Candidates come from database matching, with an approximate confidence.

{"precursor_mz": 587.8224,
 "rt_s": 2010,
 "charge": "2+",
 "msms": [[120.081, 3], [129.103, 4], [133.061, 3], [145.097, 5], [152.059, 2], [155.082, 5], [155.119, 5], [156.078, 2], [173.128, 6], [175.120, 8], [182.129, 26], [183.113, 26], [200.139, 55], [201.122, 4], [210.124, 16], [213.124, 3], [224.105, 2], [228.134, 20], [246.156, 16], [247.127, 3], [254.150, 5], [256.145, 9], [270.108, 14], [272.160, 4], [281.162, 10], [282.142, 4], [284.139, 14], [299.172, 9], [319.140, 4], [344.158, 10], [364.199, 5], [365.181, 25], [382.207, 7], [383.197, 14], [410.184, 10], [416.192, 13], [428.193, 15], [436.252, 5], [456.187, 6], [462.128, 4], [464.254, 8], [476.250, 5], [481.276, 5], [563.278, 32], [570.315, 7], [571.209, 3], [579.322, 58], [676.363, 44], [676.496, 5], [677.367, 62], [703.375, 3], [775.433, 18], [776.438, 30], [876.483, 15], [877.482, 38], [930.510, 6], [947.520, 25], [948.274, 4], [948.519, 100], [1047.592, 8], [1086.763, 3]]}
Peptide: QVATVISTEAR
Estimated probability: 0.99
Modified residues: none
Chemical formula: C49H87N15O18
Precursor error: -4.3 ppm
Cleavages seen: 8 of 10
From protein: Probable exo-1,4-beta-xylosidase bxlB (bxlB, Q2TYT2)
Taxon: Aspergillus oryzae
Residues the ladder does not order: Q1-V2, T8-E9
Annotated peaks: 579.32 (parent-NH3++), 200.14 (a2), 676.36 (y6), 563.28 (y5), 183.11 (internal TV-H2O), 947.52 (y9), 228.13 (b2), 775.43 (y7), 210.12 (b2-H2O), 246.16 (y2), 876.48 (y8), 383.20 (b4-NH3), 281.16 (b3-H2O), 299.17 (b3), 175.12 (y1), 382.21 (b4-H2O), 173.13 (internal TV-CO), 476.25 (y4), 254.15 (internal VAT-H2O), 481.28 (b5-H2O), 201.12 (internal TV), 272.16 (internal VAT), 282.14 (y5++)

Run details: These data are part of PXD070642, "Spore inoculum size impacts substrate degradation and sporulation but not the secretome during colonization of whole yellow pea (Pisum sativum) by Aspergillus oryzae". The study's record names Lathyrus oleraceus and Aspergillus oryzae RIB40. Aqueous extracts of colonized peas; SDC lysis, TCEP/CAA reduction-alkylation, Lys-C/trypsin digestion, C18 cleanup; nanoLC C18 85 min gradient, Orbitrap Exploris 480 DDA HCD, technical triplicates. Experimental condition: material: aqueous extract of colonized pea; time: 7 days; medium: whole yellow pea (solid-state fermentation). The proteins were cleaved with trypsin. Tandem mass spectra were obtained on Orbitrap Exploris 480.